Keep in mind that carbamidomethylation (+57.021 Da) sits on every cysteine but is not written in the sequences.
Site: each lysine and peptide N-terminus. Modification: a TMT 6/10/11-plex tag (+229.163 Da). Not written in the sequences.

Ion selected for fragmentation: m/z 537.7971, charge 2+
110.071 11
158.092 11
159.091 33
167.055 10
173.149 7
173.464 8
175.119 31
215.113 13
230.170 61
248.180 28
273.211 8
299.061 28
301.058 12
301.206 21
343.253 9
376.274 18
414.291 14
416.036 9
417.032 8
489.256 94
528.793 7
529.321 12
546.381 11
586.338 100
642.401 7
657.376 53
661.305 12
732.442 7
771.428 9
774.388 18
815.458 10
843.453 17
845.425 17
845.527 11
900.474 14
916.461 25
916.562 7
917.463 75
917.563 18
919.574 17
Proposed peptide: ALGDAWGR
Match confidence: 99%
Mods: only the fixed ones; Calculated monoisotopic mass: 1073.5821 Da; Error: -2.3 ppm; Intensity explained: 59%; Bond coverage: 6 of 7; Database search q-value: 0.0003; Protein: Uncharacterized protein (CTHT_0015110, G0S1W9); Position in protein: 80-87; Species: Chaetomium thermophilum
Peak identities: 175.119 [y1]; 489.256 [y4]; 661.305 [y6]; 774.388 [y7]; 301.206 [b1]; 414.291 [b2]; 586.338 [b4]; 657.376 [b5]; 843.453 [b6]; 900.474 [b7]; 158.092 [y1-NH3]; 215.113 [y2-NH3]; 273.211 [a1]; 815.458 [a6]; 528.793 [precursor-H2O 2+]; 159.091 [imm W]; 230.170 [intact tag]

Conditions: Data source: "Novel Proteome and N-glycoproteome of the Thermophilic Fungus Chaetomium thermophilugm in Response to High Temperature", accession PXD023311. The analysed material came from Thermochaetoides thermophila. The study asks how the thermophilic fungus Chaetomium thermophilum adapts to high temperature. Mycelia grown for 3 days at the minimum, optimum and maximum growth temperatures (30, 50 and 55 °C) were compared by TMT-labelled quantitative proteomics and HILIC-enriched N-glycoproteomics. Recorded for this sample: strain: CGMCC 3.17990; material: mycelium; medium: CCM medium; time: 3 days growth; temperature: 30, 50 and 55 °C mixed in one TMT set; fraction: 8. Digest: trypsin. Measured on Q Exactive Plus (HCD).